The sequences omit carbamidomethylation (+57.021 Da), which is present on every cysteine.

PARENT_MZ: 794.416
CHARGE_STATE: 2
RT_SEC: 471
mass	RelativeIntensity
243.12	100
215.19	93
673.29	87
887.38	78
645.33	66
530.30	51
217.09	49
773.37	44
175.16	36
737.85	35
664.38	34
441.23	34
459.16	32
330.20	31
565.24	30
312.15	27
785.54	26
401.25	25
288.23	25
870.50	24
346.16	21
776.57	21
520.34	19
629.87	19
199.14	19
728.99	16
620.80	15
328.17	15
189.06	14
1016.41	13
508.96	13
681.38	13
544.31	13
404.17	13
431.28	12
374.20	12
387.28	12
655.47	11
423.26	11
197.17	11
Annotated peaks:
y1: 175.16
y2: 288.23
y3: 401.25
y4: 530.30
y5: 645.33
y6: 773.37
y6^2: 387.28
y7: 887.38
y8: 1016.41
y8^2: 508.96
y9^2: 565.24
y10^2: 629.87
y11^2: 673.29
y12^2: 737.85
b2: 243.12
b3: 330.20
b4: 459.16
y7-NH3: 870.50
y10-H2O^2: 620.80
y12-H2O^2: 728.99
b3-H2O: 312.15
b4-H2O: 441.23
a2: 215.19
a4: 431.28
a5: 544.31
precursor-H2O^2: 785.54
Candidates: {"LESELENKDEILR": 0.99}
Mods: none
Molecular formula: C67H114N18O26
Backbone bonds with an ion: 12 of 12
Order taken from the database: none

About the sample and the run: Cell lysates digested, fractionated, analysed by LC-MS/MS on an Orbitrap Fusion Lumos. Digest: trypsin. Mass spectrometer used: Orbitrap Fusion Lumos. Fragments were measured at unit resolution, so match them within 0.5 m/z.